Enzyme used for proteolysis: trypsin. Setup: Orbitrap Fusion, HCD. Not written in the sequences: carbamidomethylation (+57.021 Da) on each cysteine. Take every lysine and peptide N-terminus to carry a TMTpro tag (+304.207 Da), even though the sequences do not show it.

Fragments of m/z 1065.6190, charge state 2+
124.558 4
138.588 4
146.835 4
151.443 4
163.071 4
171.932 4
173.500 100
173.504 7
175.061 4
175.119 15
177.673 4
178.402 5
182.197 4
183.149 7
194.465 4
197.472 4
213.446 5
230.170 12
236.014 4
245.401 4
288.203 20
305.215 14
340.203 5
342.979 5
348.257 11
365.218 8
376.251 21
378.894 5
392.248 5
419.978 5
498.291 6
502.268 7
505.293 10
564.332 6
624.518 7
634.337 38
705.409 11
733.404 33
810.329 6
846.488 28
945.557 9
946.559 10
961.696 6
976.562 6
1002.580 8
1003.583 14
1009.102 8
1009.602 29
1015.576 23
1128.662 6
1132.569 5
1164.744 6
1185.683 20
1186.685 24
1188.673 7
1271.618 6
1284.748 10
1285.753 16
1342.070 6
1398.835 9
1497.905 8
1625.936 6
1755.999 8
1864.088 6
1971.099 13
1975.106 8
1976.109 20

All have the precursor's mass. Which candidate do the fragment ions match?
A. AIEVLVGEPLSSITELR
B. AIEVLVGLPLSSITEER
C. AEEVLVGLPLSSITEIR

C (AEEVLVGLPLSSITEIR). Number of matched b and y ions: 4 for A, 2 for B and 14 for C.

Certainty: 99%
Fragment matches: y1 at 175.119; y2 at 288.203; cleaved tag at 305.215; a1 at 348.257; b1 at 376.251; int. PLSSI at 498.291; b2 at 505.293; b3 at 634.337; a4 at 705.409; b4 at 733.404; b5 at 846.488; b6 at 945.557; b6+i at 946.559; b7 at 1002.580; y9 at 1015.576; y10 at 1128.662; y11 at 1185.683; y11+i at 1186.685; y12 at 1284.748; y15 at 1625.936